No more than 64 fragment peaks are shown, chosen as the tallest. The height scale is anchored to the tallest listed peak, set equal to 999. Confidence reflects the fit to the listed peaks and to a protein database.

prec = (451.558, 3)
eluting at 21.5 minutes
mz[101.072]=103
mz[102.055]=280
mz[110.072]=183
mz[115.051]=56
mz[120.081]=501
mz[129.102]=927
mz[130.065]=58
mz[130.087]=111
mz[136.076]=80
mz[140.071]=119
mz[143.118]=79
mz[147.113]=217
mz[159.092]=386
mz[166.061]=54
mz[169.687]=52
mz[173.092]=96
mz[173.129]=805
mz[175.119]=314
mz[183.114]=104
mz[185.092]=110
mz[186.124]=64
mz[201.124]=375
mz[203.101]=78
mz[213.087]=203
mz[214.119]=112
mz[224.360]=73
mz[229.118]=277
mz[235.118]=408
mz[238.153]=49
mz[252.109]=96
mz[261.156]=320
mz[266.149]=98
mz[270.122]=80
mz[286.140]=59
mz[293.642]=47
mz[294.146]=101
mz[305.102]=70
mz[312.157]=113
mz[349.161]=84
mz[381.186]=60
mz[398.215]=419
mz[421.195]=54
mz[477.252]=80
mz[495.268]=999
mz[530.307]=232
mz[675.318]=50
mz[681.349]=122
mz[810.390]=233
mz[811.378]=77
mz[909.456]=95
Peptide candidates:
1) GGVETVEWPHNK - 0.99
Modified residues: none
Elemental formula: C60H89N17O19
Explained intensity: 48%
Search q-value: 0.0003
Protein: Metallo-beta-lactamase domain-containing protein (SMACR_07719, A0A8S8ZB48)
Organism: Sordaria macrospora
Residues the ladder does not order: E4-T5
Assigned peaks:
mz[101.072]=103 <?>
mz[102.055]=280 <imm. E>
mz[110.072]=183 <imm. H>
mz[115.051]=56 <b2>
mz[120.081]=501 <?>
mz[129.102]=927 <y1-H2O>
mz[130.065]=58 <?>
mz[130.087]=111 <y1-NH3>
mz[136.076]=80 <?>
mz[140.071]=119 <?>
mz[143.118]=79 <?>
mz[147.113]=217 <y1>
mz[159.092]=386 <imm. W>
mz[166.061]=54 <?>
mz[169.687]=52 <?>
mz[173.092]=96 <?>
mz[173.129]=805 <?>
mz[175.119]=314 <?>
mz[183.114]=104 <?>
mz[185.092]=110 <?>
mz[186.124]=64 <a3>
mz[201.124]=375 <?>
mz[203.101]=78 <?>
mz[213.087]=203 <?>
mz[214.119]=112 <b3>
mz[224.360]=73 <?>
mz[229.118]=277 <?>
mz[235.118]=408 <?>
mz[238.153]=49 <?>
mz[252.109]=96 <?>
mz[261.156]=320 <y2>
mz[266.149]=98 <?>
mz[270.122]=80 <?>
mz[286.140]=59 <internal GVE>
mz[293.642]=47 <?>
mz[294.146]=101 <?>
mz[305.102]=70 <?>
mz[312.157]=113 <?>
mz[349.161]=84 <internal PHN>
mz[381.186]=60 <y3-NH3>
mz[398.215]=419 <y3>
mz[421.195]=54 <?>
mz[477.252]=80 <?>
mz[495.268]=999 <y4>
mz[530.307]=232 <?>
mz[675.318]=50 <?>
mz[681.349]=122 <y5>
mz[810.390]=233 <y6>
mz[811.378]=77 <?>
mz[909.456]=95 <y7>

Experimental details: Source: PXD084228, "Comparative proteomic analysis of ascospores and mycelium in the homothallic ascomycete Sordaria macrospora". The sample originates from Sordaria macrospora. Proteins were subjected to digestion with trypsin. Peptides were fragmented with HCD and the spectra were recorded on Q Exactive HF.